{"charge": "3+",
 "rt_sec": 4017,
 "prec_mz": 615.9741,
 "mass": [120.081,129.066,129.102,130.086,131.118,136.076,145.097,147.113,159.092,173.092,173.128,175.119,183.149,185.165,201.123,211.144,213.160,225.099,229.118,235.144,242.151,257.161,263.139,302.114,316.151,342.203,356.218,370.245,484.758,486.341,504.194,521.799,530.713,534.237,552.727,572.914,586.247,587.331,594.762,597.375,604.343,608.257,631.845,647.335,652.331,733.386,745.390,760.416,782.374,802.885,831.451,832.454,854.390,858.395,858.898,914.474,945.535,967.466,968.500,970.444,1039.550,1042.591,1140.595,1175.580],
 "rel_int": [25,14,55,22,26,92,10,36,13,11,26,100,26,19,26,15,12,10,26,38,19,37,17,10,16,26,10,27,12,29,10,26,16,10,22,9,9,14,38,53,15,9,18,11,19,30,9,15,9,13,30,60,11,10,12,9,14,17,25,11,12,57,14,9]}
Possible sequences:
1. LQDWYTAHALNLNMR - 0.99
PTMs: none | Elemental formula: C82H124N24O23S | Monoisotopic mass: 1844.8992 Da | Cleavages seen: 9 of 14 | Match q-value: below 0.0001 | Precursor neutral mass: 1844.900 Da | Residues the ladder does not order: L1-Q2, D3-W4, N11-M14
What each peak is:
136.076	imm(Y)
159.092	imm(W)
175.119	y(1)
242.151	b(2)
484.758	y(8)++
647.335	y(5)
652.331	y(11)++
760.416	y(6)
802.885	y(13)++
831.451	y(7)
858.395	y(14)-NH3++
858.898	y(14)-NH3++ 13C
968.500	y(8)
1039.550	y(9)
1140.595	y(10)

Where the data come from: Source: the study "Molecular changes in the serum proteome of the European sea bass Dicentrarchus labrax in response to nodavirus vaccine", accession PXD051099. The biological material was derived from Dicentrarchus labrax. Recorded for this sample: material: blood serum. Protease used: trypsin. The peptides were measured on Orbitrap Exploris 480.